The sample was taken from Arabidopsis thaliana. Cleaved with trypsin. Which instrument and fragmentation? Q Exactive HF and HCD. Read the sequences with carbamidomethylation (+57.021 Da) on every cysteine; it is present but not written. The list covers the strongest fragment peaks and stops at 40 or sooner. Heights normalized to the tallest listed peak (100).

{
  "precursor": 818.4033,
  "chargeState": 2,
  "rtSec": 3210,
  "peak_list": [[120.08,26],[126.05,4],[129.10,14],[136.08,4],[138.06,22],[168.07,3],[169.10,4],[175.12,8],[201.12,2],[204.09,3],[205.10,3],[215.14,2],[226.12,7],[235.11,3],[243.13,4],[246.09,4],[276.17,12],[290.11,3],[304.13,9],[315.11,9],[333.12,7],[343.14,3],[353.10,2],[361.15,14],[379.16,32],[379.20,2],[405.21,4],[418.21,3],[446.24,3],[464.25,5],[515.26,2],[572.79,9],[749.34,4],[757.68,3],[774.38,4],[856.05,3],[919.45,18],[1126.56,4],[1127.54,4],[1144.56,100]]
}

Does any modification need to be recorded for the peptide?
No, none to report.

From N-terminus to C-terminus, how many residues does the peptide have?
Residues: 15.

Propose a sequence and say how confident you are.
#1 SSFGIPQGLTNEETR: 99%

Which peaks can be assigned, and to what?
1144.56 y10; 379.16 b4; 120.08 imm F; 919.45 y8; 361.15 b4-H2O; 276.17 y2; 572.79 y10++; 304.13 b3-H2O; 175.12 y1; 226.12 internal PQ; 1127.54 y10-NH3; 749.34 y6; 405.21 y3; 774.38 b8; 205.10 internal FG; 235.11 internal SF; 215.14 internal LT

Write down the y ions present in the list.
y1, y2, y3, y6, y8 and y10.